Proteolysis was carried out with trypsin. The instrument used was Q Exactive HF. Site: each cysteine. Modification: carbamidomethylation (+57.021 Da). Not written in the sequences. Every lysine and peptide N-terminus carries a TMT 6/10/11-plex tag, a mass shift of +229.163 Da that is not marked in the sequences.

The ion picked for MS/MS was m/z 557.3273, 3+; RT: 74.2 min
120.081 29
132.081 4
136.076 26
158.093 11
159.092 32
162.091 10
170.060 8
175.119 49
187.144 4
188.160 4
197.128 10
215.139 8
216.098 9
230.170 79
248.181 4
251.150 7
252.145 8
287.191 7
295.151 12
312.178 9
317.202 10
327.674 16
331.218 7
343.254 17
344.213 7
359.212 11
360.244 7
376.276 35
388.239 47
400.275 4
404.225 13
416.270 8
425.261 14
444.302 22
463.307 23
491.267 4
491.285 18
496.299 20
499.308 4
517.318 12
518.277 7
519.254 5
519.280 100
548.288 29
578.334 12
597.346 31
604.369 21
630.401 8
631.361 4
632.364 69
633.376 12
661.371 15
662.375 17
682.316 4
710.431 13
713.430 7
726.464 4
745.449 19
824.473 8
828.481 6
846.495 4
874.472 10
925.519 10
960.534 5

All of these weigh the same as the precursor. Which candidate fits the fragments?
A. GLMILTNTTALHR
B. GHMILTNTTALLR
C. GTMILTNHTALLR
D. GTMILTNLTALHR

Candidate D. Matched b and y ions per candidate: 7 for A, 2 for B, 11 for C and 15 for D.

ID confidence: confident, 99%
Peaks accounted for: 175.119: y1 | 312.178: y2 | 425.261: y3 | 496.299: y4 | 597.346: y5 | 710.431: y6 | 824.473: y7 | 925.519: y8 | 287.191: b1 | 388.239: b2 | 519.280: b3 | 632.364: b4 | 745.449: b5 | 846.495: b6 | 960.534: b7 | 158.093: y1-NH3 | 295.151: y2-NH3 | 404.225: y7-NH3++ | 828.481: b6-H2O | 360.244: a2 | 491.285: a3 | 604.369: a4 | 187.144: int(LT-CO) | 197.128: int(LT-H2O) | 215.139: int(LT) | 216.098: int(TN) | 251.150: int(LH) | 230.170: tag ion